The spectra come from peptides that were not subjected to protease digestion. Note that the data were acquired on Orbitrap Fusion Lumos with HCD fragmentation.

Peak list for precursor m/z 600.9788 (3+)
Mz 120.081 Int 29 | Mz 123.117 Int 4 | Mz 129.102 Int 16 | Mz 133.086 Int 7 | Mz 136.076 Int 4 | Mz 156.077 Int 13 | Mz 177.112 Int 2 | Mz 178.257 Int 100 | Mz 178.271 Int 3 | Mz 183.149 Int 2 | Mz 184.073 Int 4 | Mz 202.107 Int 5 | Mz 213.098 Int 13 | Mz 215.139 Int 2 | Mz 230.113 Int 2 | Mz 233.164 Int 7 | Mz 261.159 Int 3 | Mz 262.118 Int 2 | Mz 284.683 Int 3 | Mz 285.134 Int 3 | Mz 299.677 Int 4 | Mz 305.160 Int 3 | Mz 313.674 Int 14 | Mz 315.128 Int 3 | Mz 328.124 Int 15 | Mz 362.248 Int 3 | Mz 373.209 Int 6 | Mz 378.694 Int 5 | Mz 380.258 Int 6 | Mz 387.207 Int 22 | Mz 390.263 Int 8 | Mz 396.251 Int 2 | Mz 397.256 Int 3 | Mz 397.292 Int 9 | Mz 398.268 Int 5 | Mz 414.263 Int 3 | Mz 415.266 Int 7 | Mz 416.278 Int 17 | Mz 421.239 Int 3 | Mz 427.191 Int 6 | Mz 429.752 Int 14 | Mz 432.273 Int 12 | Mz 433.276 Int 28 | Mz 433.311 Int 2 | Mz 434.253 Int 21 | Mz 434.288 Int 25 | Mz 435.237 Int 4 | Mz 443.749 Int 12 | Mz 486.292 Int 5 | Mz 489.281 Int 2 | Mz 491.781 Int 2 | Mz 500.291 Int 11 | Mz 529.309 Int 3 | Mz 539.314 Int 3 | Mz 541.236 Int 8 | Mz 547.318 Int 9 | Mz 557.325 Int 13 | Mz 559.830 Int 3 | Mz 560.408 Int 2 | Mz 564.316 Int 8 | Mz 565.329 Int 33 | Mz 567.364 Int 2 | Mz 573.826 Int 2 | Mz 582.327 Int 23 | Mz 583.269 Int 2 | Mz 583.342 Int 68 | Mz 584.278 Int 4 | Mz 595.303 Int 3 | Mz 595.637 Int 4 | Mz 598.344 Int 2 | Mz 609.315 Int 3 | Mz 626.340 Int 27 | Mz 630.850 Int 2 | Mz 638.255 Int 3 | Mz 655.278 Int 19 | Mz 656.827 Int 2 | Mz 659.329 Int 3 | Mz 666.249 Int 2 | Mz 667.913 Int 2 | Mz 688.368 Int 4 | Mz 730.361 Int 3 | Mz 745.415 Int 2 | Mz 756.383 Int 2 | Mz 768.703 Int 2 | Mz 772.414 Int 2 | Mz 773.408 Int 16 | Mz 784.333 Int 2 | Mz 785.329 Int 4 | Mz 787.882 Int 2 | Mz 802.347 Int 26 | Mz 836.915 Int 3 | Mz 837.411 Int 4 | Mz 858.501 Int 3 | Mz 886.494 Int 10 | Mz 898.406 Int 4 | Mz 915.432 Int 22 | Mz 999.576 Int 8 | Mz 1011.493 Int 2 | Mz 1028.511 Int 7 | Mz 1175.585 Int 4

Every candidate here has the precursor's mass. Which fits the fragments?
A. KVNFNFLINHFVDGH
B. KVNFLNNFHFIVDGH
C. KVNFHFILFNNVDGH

Option C. Counting the matched b and y ions gives 8 for A, 8 for B and 24 for C.

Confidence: 0.99
Annotated peaks: 120.08 F immonium; 156.08 y_1; 213.10 y_2; 262.12 y_5-H2O^2+; 305.16 b_5-NH3^2+; 313.67 b_5^2+; 328.12 y_3; 378.69 b_6-NH3^2+; 387.21 b_6^2+; 427.19 y_4; 435.24 b_7-NH3^2+; 443.75 b_7^2+; 489.28 b_4; 491.78 b_8-NH3^2+; 500.29 b_8^2+; 541.24 y_5; 573.83 b_9^2+; 595.30 prec-NH3^3+; 595.64 prec-NH3^3+ iso1; 598.34 a_5; 609.32 b_5-NH3; 626.34 b_5; 630.85 b_10^2+; 638.26 y_6-NH3; 655.28 y_6; 656.83 y_11^2+; 730.36 y_12^2+; 745.42 a_6; 756.38 b_6-NH3; 773.41 b_6; 784.33 y_7-H2O; 802.35 y_7; 836.92 y_14^2+; 837.41 y_14^2+ iso1; 858.50 a_7; 886.49 b_7; 898.41 y_8-NH3; 915.43 y_8; 999.58 b_8; 1011.49 y_9-NH3; 1028.51 y_9; 1175.59 y_10